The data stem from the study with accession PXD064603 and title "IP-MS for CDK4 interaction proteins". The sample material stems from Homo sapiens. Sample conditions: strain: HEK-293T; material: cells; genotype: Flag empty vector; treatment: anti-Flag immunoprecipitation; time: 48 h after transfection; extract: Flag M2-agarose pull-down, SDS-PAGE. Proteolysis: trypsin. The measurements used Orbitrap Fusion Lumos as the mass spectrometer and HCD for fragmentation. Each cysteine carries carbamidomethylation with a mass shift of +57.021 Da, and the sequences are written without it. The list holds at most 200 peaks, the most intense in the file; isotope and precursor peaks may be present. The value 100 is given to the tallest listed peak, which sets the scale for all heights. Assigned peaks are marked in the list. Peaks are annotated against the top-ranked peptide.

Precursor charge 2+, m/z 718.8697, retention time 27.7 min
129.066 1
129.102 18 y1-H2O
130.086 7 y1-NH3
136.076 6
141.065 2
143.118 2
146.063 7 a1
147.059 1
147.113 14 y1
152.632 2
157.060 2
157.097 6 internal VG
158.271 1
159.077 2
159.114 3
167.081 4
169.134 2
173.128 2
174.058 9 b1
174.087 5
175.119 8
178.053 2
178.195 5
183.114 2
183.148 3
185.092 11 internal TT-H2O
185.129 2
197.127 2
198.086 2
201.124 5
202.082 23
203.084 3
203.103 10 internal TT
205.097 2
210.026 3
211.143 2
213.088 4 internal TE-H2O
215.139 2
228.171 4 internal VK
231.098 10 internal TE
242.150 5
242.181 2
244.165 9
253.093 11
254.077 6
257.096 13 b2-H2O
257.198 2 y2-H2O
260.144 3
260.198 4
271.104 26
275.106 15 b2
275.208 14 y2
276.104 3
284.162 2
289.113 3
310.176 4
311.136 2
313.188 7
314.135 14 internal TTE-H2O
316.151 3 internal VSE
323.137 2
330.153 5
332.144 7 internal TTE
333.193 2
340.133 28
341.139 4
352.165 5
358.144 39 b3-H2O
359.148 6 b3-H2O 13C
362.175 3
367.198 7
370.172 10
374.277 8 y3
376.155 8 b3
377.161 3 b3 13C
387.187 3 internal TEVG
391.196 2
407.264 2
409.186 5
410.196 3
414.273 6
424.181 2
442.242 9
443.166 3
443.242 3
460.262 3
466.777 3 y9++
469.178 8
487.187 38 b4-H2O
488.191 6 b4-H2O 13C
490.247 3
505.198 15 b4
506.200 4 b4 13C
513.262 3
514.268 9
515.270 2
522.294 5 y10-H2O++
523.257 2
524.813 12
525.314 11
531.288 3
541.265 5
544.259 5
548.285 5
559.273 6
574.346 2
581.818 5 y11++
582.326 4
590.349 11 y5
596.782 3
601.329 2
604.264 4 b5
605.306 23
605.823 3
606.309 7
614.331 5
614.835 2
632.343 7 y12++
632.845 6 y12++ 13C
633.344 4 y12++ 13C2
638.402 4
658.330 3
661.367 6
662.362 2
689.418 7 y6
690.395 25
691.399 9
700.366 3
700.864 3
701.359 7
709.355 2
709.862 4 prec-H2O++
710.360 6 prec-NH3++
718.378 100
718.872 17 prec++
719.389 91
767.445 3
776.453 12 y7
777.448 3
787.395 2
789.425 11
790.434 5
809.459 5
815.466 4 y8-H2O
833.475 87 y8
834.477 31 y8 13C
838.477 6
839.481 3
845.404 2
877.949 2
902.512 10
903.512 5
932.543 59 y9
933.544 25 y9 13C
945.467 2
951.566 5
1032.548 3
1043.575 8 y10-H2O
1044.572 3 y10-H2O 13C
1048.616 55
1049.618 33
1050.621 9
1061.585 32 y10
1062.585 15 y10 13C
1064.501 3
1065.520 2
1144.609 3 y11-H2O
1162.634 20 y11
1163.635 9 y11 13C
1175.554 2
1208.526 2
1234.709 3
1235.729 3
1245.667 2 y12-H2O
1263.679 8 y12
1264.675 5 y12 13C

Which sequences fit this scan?
[+42.0106]-MTTEVGSVSEVKK
Probability correct: 99%
Close rivals: n/a

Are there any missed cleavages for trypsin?
1 (after K12).

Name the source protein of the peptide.
Band 4.1-like protein 2 (EPB41L2, O43491), residues 1 to 13.

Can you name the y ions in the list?
y1, y2, y3, y5, y6, y7, y8, y9, y10, y11 and y12.

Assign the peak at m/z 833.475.
m/z 833.475 is labelled y8, which refers to the last 8 residues (GSVSEVKK), charge 1+.